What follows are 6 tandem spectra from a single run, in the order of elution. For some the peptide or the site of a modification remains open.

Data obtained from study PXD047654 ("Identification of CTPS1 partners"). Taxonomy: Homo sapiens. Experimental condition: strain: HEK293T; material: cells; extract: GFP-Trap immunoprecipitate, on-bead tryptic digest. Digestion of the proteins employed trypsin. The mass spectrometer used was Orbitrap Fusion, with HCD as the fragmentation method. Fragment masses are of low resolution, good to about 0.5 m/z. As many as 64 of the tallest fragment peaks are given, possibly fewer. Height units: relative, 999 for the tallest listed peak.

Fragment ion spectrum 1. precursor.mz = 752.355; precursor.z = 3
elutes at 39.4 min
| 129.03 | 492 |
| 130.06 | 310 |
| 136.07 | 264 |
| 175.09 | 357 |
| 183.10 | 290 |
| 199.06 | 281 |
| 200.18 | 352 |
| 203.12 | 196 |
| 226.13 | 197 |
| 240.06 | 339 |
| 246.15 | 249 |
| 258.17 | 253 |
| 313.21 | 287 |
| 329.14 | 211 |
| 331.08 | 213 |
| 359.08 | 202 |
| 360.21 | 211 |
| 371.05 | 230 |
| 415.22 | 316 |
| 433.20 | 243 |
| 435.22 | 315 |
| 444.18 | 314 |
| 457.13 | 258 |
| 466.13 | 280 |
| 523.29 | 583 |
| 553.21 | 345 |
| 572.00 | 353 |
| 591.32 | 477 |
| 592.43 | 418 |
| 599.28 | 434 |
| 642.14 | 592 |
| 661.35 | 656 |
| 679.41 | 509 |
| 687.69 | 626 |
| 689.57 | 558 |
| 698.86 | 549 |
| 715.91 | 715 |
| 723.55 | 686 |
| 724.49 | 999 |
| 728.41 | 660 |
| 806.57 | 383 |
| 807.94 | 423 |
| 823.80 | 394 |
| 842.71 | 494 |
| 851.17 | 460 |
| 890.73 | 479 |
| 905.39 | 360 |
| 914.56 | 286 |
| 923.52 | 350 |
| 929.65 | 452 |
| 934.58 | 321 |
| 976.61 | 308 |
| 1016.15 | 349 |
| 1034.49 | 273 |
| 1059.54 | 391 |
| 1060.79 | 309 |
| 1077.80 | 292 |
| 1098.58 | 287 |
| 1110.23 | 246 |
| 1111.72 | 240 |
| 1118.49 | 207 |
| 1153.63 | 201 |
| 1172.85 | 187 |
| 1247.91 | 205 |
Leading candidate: no confident match

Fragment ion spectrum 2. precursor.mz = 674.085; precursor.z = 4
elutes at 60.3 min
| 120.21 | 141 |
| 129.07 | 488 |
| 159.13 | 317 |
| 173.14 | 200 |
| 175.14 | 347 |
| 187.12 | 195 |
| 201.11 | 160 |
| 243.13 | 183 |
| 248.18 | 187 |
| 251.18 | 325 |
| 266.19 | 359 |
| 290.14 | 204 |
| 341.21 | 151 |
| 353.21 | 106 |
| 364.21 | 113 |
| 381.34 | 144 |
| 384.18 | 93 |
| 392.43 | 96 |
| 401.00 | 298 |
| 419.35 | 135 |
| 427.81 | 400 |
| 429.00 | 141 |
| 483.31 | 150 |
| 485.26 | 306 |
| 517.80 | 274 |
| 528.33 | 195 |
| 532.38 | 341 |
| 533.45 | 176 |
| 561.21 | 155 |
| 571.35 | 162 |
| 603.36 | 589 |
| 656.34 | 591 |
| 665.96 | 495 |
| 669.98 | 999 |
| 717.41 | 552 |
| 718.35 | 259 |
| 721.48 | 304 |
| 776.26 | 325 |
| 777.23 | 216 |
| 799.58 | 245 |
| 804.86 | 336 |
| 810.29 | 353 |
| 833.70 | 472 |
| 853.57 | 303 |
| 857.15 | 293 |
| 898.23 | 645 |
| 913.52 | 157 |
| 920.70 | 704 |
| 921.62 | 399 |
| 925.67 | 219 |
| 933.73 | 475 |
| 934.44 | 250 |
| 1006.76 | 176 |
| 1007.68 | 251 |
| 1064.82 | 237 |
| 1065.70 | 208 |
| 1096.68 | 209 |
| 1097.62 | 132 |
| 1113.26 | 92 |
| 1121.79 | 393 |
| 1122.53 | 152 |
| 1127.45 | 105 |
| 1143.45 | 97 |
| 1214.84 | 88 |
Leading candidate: HKWNDFAEDSLRVIQHNALEDR [almost certain]
Peak identities:
ion	m/z
y1	175.14
y2	290.14
y3	419.35
y4	532.38
y5	603.36
y6	717.41
y7++	427.81
y13++	776.26
y13+++	517.80
y14++	833.70
y15++	898.23
y16++	933.73
y18++	1064.82
y19++	1121.79
y20++	1214.84
y20+++	810.29
b2	266.19
b5++	341.21
b9	1143.45
b14+++	571.35
b15++	920.70
b18+++	721.48
b2-H2O	248.18
p-H2O++++	669.98
imm F	120.21
imm W	159.13
y6 isotope	718.35

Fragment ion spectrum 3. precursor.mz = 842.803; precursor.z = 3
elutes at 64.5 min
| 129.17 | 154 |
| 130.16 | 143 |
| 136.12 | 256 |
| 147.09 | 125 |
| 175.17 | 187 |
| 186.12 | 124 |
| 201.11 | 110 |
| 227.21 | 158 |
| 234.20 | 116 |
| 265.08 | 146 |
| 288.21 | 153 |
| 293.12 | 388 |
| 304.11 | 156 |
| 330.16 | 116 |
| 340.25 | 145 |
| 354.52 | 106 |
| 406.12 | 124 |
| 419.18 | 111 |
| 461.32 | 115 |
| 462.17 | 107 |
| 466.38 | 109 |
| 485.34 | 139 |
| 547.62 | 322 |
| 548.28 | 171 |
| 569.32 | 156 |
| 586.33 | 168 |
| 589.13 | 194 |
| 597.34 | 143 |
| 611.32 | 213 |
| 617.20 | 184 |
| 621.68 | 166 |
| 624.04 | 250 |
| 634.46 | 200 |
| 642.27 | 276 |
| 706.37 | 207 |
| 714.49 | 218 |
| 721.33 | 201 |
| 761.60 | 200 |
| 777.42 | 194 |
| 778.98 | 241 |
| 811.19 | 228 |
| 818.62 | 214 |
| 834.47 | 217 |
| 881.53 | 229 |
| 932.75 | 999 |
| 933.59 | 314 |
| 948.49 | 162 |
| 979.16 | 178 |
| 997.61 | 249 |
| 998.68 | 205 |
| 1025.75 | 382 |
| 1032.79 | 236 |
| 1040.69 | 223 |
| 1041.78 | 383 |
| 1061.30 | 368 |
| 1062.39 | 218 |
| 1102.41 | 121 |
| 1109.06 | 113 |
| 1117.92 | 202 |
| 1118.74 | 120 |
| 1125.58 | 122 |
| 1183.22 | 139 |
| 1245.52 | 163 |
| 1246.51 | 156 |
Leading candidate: YEIASVPVSLQTLKPVTDRANPK [highly likely]
Peak identities:
ion	m/z
y1	147.09
y9	997.61
y10	1125.58
y15++	834.47
y17++	932.75
y19++	1025.75
y20++	1061.30
y21++	1117.92
b2	293.12
b3	406.12
y1-H2O	129.17
y2-NH3	227.21
y3-H2O	340.25
b19-H2O++	1040.69
a2	265.08
imm Y	136.12

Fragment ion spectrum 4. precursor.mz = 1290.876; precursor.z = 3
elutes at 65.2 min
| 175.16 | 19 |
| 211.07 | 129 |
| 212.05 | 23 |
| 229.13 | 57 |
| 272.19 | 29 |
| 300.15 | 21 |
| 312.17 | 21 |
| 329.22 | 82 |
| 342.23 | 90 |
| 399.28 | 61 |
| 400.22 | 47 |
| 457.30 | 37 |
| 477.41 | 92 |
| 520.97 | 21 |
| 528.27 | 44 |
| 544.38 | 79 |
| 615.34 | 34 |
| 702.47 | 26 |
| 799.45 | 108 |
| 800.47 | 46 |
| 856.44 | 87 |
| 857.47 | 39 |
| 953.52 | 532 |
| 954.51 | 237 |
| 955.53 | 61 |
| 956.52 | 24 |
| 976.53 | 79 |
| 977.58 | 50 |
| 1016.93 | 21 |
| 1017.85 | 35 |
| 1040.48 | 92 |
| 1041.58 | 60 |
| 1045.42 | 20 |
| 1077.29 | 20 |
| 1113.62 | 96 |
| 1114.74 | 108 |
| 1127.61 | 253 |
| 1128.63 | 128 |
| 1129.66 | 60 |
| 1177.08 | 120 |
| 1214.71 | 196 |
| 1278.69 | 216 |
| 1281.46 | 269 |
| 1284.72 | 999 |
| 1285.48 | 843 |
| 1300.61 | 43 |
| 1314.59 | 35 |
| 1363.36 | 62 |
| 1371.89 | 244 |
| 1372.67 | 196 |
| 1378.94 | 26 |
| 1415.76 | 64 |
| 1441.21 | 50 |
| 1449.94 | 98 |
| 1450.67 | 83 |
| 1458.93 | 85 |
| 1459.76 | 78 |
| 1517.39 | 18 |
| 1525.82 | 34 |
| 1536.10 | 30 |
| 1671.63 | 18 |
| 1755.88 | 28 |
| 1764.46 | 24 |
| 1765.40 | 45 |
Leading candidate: (ac)-SVLGEYERHCDSINSDFGSESGGCGDSSPGPSASQGPR [almost certain]
Peak identities:
ion	m/z
y1	175.16
y2	272.19
y3	329.22
y4	457.30
y5	544.38
y6	615.34
y7	702.47
y8	799.45
y9	856.44
y10	953.52
y10++	477.41
y11	1040.48
y11++	520.97
y12	1127.61
y35++	1765.40
b2	229.13
b3	342.23
b4	399.28
b5	528.27
b8	976.53
y3-NH3	312.17
b2-H2O	211.07
b11-NH3	1314.59
b28-H2O++	1450.67
b9 or y24++	1113.62
p-H2O+++	1284.72
y8 isotope	800.47
y9 isotope	857.47
y10 isotope	954.51
b8 isotope	977.58
y11 isotope	1041.58
y12 isotope	1128.63

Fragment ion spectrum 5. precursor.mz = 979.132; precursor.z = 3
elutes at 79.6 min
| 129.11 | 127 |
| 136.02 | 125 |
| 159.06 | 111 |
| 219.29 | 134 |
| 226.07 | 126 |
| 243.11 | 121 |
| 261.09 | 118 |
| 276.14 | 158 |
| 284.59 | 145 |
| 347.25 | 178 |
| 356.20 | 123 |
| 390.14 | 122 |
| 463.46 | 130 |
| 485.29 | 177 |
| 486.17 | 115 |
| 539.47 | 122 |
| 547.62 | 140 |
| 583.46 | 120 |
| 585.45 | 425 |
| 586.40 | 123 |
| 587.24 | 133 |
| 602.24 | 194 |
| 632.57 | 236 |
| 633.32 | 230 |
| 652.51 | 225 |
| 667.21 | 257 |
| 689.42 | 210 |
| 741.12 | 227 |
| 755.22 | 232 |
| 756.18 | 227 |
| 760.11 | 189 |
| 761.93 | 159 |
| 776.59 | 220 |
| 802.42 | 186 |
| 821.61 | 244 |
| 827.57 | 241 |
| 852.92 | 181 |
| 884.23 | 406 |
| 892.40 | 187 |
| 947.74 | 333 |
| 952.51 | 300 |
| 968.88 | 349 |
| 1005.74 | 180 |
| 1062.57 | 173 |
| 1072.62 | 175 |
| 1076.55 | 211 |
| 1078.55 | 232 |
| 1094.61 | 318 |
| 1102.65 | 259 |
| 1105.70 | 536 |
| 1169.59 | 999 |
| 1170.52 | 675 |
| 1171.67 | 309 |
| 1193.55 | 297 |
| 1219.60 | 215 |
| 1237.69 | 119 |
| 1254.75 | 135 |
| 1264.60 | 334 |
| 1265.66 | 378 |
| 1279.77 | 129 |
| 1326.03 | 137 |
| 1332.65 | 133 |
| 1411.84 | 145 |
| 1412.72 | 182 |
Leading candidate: SVEERDSGSFVAFQNIPGSELM(ox)SSFAK [highly likely]
Peak identities:
ion	m/z
y10	1072.62
y11	1169.59
y11++	585.45
b10	1094.61
b11	1193.55
b12	1264.60
b16++	884.23
y1-H2O	129.11
y3-H2O	347.25
y12-NH3	1265.66
b10-H2O	1076.55
b15++ or y15-H2O++	827.57
y11 isotope	1170.52

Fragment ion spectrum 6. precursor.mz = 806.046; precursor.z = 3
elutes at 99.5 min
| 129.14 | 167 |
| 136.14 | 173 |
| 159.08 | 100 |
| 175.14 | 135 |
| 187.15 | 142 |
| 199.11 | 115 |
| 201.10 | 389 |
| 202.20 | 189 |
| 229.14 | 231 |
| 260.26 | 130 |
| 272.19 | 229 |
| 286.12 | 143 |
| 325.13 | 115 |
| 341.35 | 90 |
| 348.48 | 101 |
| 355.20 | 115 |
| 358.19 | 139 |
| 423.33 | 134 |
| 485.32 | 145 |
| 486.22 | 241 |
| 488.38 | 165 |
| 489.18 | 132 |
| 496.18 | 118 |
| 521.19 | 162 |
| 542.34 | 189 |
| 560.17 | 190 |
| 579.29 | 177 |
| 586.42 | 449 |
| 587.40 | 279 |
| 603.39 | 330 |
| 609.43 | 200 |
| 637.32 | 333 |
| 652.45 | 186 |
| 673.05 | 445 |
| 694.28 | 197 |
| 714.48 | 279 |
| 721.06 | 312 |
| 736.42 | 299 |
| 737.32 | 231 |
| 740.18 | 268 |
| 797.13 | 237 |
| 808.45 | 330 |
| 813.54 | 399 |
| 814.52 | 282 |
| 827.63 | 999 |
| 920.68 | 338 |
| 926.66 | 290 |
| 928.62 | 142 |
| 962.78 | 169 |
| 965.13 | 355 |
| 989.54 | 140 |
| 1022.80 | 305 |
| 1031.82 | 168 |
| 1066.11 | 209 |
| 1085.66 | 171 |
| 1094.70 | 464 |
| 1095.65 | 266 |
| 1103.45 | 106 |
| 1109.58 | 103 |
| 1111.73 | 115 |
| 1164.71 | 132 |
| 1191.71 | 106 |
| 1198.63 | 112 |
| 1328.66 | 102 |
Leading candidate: DLGSDFQPPDFRDLPEWEPR [almost certain]
Peak identities:
ion	m/z
y1	175.14
y2	272.19
y6	813.54
y7	926.66
y10++	673.05
y13++	827.63
y15++	965.13
y16++	1022.80
y17++	1066.11
y18++	1094.70
b2	229.14
b3	286.12
b5	488.38
b4-H2O	355.20
a2 or y3++	201.10
imm W	159.08